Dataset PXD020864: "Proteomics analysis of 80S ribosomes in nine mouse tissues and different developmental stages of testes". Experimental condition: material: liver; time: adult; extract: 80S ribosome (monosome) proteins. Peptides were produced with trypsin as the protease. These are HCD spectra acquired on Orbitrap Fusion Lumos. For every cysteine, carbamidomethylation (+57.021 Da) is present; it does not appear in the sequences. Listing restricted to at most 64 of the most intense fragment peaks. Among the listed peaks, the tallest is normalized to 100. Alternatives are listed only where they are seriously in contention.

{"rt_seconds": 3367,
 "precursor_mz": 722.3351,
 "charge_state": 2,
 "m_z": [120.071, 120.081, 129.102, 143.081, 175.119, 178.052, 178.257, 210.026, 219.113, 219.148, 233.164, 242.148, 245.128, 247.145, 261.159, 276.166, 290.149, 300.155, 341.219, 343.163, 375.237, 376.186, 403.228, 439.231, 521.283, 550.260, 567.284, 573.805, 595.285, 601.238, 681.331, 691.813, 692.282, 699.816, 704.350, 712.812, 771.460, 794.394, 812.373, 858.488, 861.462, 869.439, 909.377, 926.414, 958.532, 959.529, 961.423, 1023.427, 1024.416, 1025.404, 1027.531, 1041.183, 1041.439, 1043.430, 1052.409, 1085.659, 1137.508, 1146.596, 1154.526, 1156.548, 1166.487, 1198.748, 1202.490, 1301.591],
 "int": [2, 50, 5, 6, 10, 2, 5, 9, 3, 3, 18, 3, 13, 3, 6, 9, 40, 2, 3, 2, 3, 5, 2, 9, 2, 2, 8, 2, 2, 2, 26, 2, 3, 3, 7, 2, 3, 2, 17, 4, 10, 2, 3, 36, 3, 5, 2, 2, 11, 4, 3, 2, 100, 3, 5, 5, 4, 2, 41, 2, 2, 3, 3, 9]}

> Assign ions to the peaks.
y8 1041.439
F immonium 120.081
y9 1154.526
b3 290.149
y7 926.414
y5 681.331
internal FI-CO 233.164
y6 812.373
y8-NH3 1024.416
y1 175.119
y10 1301.591
y2 276.166
y3 439.231
y4 567.284
internal FI 261.159
b2 143.081
internal FID 376.186
y9-NH3 1137.508
a4 375.237
internal AF 219.113
internal IDN 343.163
b4 403.228
y8-H2O 1023.427
y4-NH3 550.260

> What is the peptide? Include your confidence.
AAFIDNMNQYTR
Confidence: very high

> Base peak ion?
m/z 1041.439: y8, the last 8 residues (DNMNQYTR), charge 1+.